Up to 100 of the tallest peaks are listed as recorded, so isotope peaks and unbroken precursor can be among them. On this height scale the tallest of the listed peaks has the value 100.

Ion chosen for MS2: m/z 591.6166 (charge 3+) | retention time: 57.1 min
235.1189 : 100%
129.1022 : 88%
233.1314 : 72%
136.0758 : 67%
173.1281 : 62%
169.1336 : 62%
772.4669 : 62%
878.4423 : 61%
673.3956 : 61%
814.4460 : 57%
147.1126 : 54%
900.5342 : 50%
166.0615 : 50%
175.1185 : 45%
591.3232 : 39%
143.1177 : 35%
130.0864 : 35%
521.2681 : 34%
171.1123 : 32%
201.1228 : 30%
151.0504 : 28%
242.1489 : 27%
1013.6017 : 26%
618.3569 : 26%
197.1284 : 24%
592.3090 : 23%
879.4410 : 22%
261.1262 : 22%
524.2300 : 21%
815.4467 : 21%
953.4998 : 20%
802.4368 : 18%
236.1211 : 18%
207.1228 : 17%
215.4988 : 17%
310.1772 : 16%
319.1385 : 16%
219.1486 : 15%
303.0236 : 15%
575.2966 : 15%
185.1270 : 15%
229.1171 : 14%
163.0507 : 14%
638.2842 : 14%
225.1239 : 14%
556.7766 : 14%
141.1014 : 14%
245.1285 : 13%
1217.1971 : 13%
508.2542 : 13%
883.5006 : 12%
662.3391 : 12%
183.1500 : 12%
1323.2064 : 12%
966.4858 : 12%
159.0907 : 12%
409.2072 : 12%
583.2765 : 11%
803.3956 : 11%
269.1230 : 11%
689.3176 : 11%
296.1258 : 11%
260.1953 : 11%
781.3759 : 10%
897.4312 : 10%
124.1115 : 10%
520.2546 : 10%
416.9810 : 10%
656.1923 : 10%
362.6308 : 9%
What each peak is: 129.1022 y1-H2O, 130.0864 y1-NH3, 136.0758 imm Y, 147.1126 y1, 197.1284 b2-CH4SO, 233.1314 a2, 261.1262 b2, 310.1772 y2, 508.2542 y8^2+, 521.2681 y4, 556.7766 y9^2+, 781.3759 y6, 814.4460 y7-CH4SO, 815.4467 y7-CH4SO 13C, 878.4423 y7, 879.4410 y7 13C
Likeliest peptide: M[+15.9949]LDGLDPHPM[+15.9949]LPNYK
Reliability: almost certain
Mods: oxidation on M1 and oxidation on M10; Molecular formula: C78H121N19O24S2; Precursor error: +0.4 ppm; Bond coverage: 8 of 14; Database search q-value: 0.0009; Source protein: DNA topoisomerase 2-beta (TOP2B, Q02880)

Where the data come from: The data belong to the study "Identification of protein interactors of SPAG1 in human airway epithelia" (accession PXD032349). Species: Homo sapiens. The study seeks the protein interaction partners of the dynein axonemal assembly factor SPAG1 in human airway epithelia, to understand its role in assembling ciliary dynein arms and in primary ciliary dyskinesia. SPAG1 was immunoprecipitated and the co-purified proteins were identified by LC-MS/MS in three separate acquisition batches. Digestion enzyme: trypsin. Instrument used: Q Exactive HF. Fragmentation used: HCD.